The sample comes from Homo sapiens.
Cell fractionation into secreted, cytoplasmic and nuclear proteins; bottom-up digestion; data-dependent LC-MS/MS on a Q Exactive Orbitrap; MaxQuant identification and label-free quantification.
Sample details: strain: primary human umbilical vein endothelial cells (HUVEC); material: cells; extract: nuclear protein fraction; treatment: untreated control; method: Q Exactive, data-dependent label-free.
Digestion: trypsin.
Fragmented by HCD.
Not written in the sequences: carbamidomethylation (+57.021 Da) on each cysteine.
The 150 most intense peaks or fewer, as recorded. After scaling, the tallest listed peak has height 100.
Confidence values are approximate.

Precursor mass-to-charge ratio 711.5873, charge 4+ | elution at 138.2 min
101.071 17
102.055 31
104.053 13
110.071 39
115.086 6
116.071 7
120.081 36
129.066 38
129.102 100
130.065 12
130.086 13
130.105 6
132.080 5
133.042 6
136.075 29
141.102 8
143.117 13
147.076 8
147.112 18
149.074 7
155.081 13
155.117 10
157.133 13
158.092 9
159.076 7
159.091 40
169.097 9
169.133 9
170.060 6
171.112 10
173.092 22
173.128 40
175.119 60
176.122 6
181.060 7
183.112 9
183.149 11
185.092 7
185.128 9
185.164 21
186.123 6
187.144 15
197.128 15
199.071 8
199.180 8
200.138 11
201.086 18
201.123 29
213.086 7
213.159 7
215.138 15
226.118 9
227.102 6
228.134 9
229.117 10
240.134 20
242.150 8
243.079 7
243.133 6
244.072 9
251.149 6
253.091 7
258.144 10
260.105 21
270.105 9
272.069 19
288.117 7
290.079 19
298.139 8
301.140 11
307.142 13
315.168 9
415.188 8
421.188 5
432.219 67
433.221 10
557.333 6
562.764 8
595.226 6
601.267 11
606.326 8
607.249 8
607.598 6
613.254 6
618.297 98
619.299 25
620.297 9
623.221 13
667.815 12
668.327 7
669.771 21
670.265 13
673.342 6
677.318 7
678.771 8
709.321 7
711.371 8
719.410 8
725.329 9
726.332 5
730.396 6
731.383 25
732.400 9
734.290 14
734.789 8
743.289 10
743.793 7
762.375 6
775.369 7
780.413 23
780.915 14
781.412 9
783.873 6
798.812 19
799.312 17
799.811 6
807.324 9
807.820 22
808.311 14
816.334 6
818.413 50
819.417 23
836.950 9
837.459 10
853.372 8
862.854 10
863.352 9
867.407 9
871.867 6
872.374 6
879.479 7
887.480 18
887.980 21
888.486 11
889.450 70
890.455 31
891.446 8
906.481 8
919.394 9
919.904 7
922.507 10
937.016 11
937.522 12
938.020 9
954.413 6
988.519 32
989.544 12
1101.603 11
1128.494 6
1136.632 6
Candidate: ECVDHLSRDEDEEKLVASLWGAER
Probability correct: 99%
Modifications: only the fixed ones
Theoretical neutral mass: 2842.3192 Da
Error: +0.3 ppm
Matched intensity: 55%
Bonds covered: 13 of 23
Source protein: Wings apart-like protein homolog (WAPL, Q7Z5K2)
Residues: 830-853
Precursor neutral mass: 2842.320 Da
Stretches of unproven order: E1-C2, V3-S7, R8-D11, G21-E23
Peak assignments: internal GA-28 101.071; a1 102.055; imm(H) 110.071; internal GA 129.066; imm(C(cam)) 133.042; internal VA-28 143.117; y1-17 158.092; internal AS 159.076; imm(W) 159.091; internal VA 171.112; internal AE-28 173.092; internal LS-28 173.128; y1 175.119; y1 M+1 176.122; internal LS-18 183.112; internal LV-28 185.164; internal AE 201.086; internal LS 201.123; internal LV 213.159; internal EK-18 240.134; internal HL 251.149; internal DH 253.091; internal EK 258.144; internal CV 260.105; b2-18 272.069; b2 290.079; y5-17(2+) 301.140; y4-17 415.188; y4 432.219; y4 M+1 433.221; y5-17 601.267; y5 618.297; y5 M+1 619.299; y5 M+2 620.297; b5-18 623.221; y17(3+) 668.327; b11-18(2+) 669.771; b11(2+) 678.771; y6 731.383; b12-18(2+) 734.290; b12-18(2+) M+1 734.789; b12(2+) 743.289; b12(2+) M+1 743.793; b13-18(2+) 798.812; b13-18(2+) M+1 799.312; b13-18(2+) M+2 799.811; b13(2+) 807.820; y7 818.413; y7 M+1 819.417; b14-18(2+) 862.854; b14-18(2+) M+1 863.352; b14(2+) 871.867; b14(2+) M+1 872.374; y8 889.450; y8 M+1 890.455; b15-18(2+) 919.394; b15-18(2+) M+1 919.904; y9 988.519; y10 1101.603